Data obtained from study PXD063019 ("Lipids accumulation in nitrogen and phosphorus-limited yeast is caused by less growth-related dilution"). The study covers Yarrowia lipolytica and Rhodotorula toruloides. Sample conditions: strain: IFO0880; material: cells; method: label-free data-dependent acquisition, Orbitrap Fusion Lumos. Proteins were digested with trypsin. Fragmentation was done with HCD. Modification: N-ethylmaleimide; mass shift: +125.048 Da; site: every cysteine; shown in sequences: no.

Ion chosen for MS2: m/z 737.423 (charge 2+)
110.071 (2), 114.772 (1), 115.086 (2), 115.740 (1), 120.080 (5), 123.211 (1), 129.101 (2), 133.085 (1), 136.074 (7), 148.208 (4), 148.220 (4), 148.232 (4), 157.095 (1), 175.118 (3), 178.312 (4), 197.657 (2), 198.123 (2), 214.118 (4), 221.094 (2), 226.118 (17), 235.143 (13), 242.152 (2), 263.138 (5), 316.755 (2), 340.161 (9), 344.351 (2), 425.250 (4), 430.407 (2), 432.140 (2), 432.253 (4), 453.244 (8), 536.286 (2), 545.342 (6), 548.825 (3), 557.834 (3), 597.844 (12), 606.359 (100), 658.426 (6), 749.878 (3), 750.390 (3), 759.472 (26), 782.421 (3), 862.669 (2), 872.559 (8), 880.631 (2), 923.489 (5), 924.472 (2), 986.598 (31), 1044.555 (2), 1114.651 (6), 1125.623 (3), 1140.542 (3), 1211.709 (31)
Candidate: YVPQNITLIVTGR 99%
Modifications: none | Chemical formula: C67H112N18O19 | Calculated mass: 1472.8351 Da | Backbone bonds with an ion: 9 of 12 | Order not shown by the fragments: Y1-V2, V10-G12
Fragment annotation:
175.118	y1
432.253	y4
545.342	y5
658.426	y6
759.472	y7
872.559	y8
986.598	y9
1114.651	y10
557.834	y10++
1211.709	y11
606.359	y11++
263.138	b2
548.825	y10-H2O++
597.844	y11-NH3++
235.143	a2
198.123	internal-PQ-CO
226.118	internal-PQ
340.161	internal-PQN
453.244	internal-PQNI
136.074	imm(Y)